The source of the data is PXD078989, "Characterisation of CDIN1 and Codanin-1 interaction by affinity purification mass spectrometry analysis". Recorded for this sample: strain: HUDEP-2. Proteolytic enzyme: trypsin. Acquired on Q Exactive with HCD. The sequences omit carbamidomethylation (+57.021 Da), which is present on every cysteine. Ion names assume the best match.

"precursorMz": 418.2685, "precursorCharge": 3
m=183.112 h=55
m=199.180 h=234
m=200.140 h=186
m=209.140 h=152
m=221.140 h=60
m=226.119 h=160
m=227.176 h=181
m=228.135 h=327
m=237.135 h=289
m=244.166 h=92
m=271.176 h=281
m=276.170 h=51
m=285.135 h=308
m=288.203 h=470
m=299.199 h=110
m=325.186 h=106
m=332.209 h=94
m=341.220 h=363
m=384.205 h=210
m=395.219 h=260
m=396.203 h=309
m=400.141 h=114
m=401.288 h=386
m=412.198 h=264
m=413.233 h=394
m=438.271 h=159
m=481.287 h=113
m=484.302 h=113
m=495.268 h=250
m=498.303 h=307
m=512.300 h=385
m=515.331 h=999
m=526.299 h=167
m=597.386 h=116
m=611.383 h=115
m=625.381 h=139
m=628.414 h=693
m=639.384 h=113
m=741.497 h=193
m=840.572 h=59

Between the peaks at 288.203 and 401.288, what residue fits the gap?
Taking the difference yields 113.085, in agreement with leucine or isoleucine (L/I), residue mass 113.084.

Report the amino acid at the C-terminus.
Arginine, R.

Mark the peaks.
199.180 = int LL-CO, 200.140 = int LN-CO, 209.140 = int HV-CO, 227.176 = int LL, 228.135 = int LN, 237.135 = int HV, 271.176 = y_2-NH3, 276.170 = b_2, 285.135 = int FH, 288.203 = y_2, 341.220 = int LLN, 384.205 = int FHV, 395.219 = b_3-H2O, 396.203 = b_3-NH3, 401.288 = y_3, 413.233 = b_3, 484.302 = a_4, 495.268 = b_4-NH3, 498.303 = y_4-NH3, 512.300 = b_4, 515.331 = y_4, 597.386 = a_5, 611.383 = y_5-NH3, 625.381 = b_5, 628.414 = y_5, 741.497 = y_6, 840.572 = y_7

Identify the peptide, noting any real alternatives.
- KFHVLLNILR | 99%

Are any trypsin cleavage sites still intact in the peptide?
Uncut after K1; total 1.

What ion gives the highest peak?
The peak at m/z 515.331 is y_4: the last 4 residues (NILR), charge 1+.